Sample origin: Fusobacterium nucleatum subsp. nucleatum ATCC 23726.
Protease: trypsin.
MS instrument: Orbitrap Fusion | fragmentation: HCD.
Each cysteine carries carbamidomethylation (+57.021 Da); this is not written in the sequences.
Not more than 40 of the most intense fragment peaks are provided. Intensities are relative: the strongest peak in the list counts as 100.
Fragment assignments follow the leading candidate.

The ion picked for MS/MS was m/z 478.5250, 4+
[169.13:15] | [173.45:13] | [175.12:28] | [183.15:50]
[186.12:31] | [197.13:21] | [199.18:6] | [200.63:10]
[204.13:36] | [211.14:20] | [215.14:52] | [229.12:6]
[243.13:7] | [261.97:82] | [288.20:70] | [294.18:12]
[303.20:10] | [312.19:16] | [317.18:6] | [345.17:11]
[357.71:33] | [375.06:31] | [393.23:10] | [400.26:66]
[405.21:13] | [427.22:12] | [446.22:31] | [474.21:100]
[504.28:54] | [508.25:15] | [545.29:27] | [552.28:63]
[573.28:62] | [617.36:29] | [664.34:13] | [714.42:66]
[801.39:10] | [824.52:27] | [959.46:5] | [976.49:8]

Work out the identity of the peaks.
{"b4": 474.21, "y4": 400.26, "b5": 573.28, "y2": 204.13, "y2-H2O": 186.12, "a4": 446.22, "y8": 824.52, "a5": 545.29, "internal PIT": 312.19, "internal PIT-H2O": 294.18, "b3": 345.17, "b7": 801.39, "y3": 303.20, "y4^2": 200.63, "a3": 317.18, "b9": 959.46}

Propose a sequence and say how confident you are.
RGMEVIDTGKPITIPVGK
Match probability: 99%
Other candidates: n/a

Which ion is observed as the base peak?
The ion b4 gives the peak at m/z 474.21; it corresponds to the first 4 residues (RGME), charge 1+.

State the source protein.
ATP synthase subunit beta (atpD, Q8RGE2), residues 64 to 81.